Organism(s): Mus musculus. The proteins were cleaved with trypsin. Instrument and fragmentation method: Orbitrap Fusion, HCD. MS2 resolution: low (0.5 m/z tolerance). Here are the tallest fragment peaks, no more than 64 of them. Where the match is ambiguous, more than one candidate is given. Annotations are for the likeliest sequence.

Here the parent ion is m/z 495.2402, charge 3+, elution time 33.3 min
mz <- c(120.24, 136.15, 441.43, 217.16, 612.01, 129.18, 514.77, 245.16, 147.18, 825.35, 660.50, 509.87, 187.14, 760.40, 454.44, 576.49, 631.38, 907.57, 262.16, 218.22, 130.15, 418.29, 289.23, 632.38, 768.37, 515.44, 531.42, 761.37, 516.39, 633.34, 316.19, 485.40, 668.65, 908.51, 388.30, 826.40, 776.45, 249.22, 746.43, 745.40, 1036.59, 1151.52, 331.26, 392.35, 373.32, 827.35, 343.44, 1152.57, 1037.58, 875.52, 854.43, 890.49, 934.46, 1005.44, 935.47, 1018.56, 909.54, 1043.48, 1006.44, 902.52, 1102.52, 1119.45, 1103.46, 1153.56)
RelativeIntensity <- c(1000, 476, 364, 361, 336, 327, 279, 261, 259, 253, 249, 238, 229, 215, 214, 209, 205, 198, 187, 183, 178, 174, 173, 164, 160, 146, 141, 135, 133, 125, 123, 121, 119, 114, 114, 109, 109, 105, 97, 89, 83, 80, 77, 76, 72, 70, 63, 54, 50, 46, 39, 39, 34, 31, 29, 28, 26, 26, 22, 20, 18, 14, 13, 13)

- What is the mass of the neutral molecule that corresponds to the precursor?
  Neutral mass = 3 × (m/z − 1.00728) = 1482.699 Da.

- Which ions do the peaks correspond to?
  * 120.24 = imm F
* 129.18 = y1-H2O
* 147.18 = y1
* 218.22 = y2
* 245.16 = b2-NH3
* 262.16 = b2
* 289.23 = y3
* 316.19 = y6^2 or b3-NH3
* 388.30 = y4
* 418.29 = b7-H2O^2
* 454.44 = y8^2
* 509.87 = y9-H2O^2
* 516.39 = y5
* 576.49 = y10^2
* 612.01 = y11^2
* 631.38 = y6
* 660.50 = b12-H2O^2 or y12-NH3^2
* 760.40 = y7
* 761.37 = y7 13C
* 890.49 = y8-NH3
* 907.57 = y8
* 908.51 = y8 13C
* 1018.56 = y9-H2O
* 1036.59 = y9
* 1037.58 = y9 13C
* 1151.52 = y10
* 1152.57 = y10 13C

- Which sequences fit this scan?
  FNADEFEDKVAAK
Chance of being right: 0.99

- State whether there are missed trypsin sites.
  1 skipped, after K9.